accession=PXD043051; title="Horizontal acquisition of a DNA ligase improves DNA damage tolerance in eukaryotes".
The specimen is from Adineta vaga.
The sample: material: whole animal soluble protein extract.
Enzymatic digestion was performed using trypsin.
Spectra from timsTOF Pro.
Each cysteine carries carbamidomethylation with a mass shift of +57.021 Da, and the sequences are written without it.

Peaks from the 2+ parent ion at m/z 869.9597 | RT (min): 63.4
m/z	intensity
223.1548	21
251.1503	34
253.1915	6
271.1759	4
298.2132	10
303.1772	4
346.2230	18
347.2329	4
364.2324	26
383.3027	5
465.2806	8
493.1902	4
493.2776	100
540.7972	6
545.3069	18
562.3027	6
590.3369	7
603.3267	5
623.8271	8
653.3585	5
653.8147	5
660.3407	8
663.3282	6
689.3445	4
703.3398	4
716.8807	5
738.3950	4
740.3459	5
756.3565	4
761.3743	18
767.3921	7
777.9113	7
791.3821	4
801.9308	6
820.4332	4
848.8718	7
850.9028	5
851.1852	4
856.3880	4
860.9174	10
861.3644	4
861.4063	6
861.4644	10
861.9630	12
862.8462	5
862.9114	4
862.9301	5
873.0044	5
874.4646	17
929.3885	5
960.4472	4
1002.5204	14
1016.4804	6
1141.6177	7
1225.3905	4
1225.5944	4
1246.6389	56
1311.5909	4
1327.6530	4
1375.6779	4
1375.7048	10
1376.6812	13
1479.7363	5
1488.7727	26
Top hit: HILEPFQLTDEQLR (99%)
Modifications: none; Formula: C78H123N21O24; Monoisotopic mass: 1737.9050 Da; Precursor error: -0.1 ppm; Matched intensity: 60%; Backbone bonds with an ion: 9 of 13; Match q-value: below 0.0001; Order not fixed by the main ion series: H1-I2, E11-R14
Assignments:
a2 223.1548
b2 251.1503
y2-NH3 271.1759
b3-H2O 346.2230
b3 364.2324
a4 465.2806
b4 493.2776
y4 545.3069
b5 590.3369
y10 2+ 623.8271
b11-NH3 2+ 653.8147
y5 660.3407
y6 761.3743
y7 874.4646
y8 1002.5204
y10 1246.6389
y11 1375.6779
y12 1488.7727